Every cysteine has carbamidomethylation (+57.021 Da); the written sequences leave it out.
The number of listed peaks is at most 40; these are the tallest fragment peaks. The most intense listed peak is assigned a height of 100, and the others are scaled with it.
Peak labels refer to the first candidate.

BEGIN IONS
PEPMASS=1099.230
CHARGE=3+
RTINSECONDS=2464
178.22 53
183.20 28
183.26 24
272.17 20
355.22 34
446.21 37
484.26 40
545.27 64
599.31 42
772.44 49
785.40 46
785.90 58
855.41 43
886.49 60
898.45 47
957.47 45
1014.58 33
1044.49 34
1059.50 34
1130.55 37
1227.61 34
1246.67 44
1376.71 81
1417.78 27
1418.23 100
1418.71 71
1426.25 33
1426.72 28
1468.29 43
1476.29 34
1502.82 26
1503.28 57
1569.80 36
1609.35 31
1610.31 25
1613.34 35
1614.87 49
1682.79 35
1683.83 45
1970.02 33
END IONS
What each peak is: y2 +PR at 272.17, y9 at 1059.50, y10 +A at 1130.55, y14 at 1569.80, y14++ at 785.40, y16++ +PE at 898.45, z3 +VPR at 355.22, z4 +E at 484.26, z7 +EQN at 855.41, z11 at 1227.61, z15 at 1682.79, b4 at 446.21, b5 +V at 545.27, c7 at 772.44, c8 +N at 886.49, c9 +K at 1014.58, c11 +MT at 1246.67, c15 at 1614.87, z5+H at 599.31, z9+H at 1044.49, y14++ 13C at 785.90
Leading candidate: M(+15.99)QAVVPLNKMTAISPEPQTLASTEQNEVPR
ID confidence: 0.99
Modified residues: oxidation on M1
Theoretical neutral mass: 3294.6588 Da
Explained intensity: 52%
Cleavages seen: 16 of 29
Precursor neutral mass: 3294.668 Da
Order not fixed by the main ion series: M1-V4, P6-L7, M10-T11, A12-S14, P17-T19, S22-T23, E24-N26, P29-R30

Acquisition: Conditions of this sample: run type: standard; material: synthetic tryptic peptide pool. Mass spectrometer: Orbitrap Fusion ETD. Fragmentation method: EThcD. Material: synthetic peptides.